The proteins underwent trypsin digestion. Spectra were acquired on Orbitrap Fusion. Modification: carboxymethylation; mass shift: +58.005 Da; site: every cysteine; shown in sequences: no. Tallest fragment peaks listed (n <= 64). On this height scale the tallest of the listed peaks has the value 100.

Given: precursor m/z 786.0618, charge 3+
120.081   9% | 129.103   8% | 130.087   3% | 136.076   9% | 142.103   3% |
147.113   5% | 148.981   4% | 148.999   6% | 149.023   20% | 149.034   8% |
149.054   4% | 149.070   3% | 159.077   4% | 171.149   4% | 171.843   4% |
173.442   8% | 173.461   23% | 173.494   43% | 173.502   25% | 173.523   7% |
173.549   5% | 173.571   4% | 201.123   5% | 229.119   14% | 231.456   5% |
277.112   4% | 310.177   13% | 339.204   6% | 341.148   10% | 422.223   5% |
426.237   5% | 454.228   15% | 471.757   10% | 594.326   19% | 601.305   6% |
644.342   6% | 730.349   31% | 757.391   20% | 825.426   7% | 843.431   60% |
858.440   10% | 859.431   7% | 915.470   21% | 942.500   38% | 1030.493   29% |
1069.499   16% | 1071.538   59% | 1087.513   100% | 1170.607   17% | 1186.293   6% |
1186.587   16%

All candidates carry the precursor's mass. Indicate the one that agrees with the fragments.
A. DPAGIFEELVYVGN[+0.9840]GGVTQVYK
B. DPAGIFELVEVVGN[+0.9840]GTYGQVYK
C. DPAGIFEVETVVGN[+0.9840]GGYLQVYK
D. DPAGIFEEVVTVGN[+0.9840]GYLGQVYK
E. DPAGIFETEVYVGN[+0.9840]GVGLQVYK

Answer: B (DPAGIFELVEVVGN[+0.9840]GTYGQVYK).

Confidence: very high
Interpreted peaks:
y10: 1087.51
b8: 843.43
b10: 1071.54
b9: 942.50
b7: 730.35
y9: 1030.49
y8: 915.47
y6: 757.39
y5: 594.33
b11: 1170.61
y10-H2O: 1069.50
y11: 1186.59
b5: 454.23
int(VE): 229.12
y2: 310.18
b4: 341.15
y7: 858.44
imm F: 120.08
imm Y: 136.08
y1-H2O: 129.10
b8-H2O: 825.43
int(PAGI): 339.20
b6: 601.31
int(VE-CO): 201.12
a5: 426.24
y1: 147.11
int(GT): 159.08
y1-NH3: 130.09